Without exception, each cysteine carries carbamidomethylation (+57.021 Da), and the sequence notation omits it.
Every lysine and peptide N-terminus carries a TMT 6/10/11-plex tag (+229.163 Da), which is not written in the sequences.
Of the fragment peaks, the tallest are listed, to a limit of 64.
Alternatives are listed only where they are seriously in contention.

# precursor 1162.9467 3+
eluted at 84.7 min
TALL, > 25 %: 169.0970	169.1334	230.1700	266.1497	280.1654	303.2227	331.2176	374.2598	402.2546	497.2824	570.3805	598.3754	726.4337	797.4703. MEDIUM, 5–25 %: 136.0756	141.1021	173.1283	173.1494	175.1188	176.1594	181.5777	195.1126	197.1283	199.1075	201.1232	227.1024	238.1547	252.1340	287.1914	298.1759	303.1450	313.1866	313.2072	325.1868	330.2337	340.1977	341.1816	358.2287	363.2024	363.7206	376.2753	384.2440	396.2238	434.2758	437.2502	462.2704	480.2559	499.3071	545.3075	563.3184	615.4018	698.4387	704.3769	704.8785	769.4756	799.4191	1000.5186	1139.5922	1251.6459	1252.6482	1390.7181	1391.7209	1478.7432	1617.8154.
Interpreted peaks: [(175.1188, "y1"), (497.2824, "y5"), (331.2176, "b1"), (402.2546, "b2"), (499.3071, "b3"), (598.3754, "b4"), (726.4337, "b5"), (797.4703, "b6"), (480.2559, "y5-NH3"), (799.4191, "y7-NH3"), (1139.5922, "y11-NH3"), (384.2440, "b2-H2O"), (303.2227, "a1"), (374.2598, "a2"), (570.3805, "a4"), (698.4387, "a5"), (769.4756, "a6"), (141.1021, "internal-AP-CO"), (169.0970, "internal-AP"), (169.1334, "internal-PV-CO"), (173.1283, "internal-VT-CO"), (195.1126, "internal-PP"), (197.1283, "internal-PV"), (199.1075, "internal-TP"), (201.1232, "internal-VT"), (227.1024, "internal-PE"), (252.1340, "internal-PPG"), (266.1497, "internal-APP"), (280.1654, "internal-PVT-H2O"), (298.1759, "internal-PVT"), (325.1868, "internal-PVQ"), (341.1816, "internal-PSGV"), (363.2024, "internal-PPAP"), (396.2238, "internal-APVQ"), (462.2704, "internal-PPAPV"), (563.3184, "internal-PPAPVT"), (136.0756, "Y immonium"), (230.1700, "cleaved tag")]
Top hit: TAPVQAPPAPVTVTETPEPAM(+15.99)PSGVYRPPGAR - 90%
Calculated monoisotopic mass: 3485.8180 Da | Precursor mass error: +0.1 ppm | Bond coverage: 8 of 31 | Source protein: Protein CDV3 (Cdv3, Q4VAA2) | Position in protein: 167-198 | Species: Mus musculus | Observed mass: 3485.818 Da | Order taken from the database: P7-R27, P28-A31

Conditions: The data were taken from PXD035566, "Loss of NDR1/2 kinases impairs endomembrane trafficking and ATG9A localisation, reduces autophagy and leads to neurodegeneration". The sample comes from Mus musculus. Sample details: strain: C57BL/6J background; material: hippocampus; time: postnatal day 20; extract: total proteome (phospho-enrichment flow-through), high-pH reversed-phase fraction; tmt mix: 5 control and 5 Ndr1/2 double knockout hippocampi; fraction: high-pH fraction 4. The sample was digested using trypsin. The measurements used Orbitrap Eclipse as the mass spectrometer and HCD for fragmentation.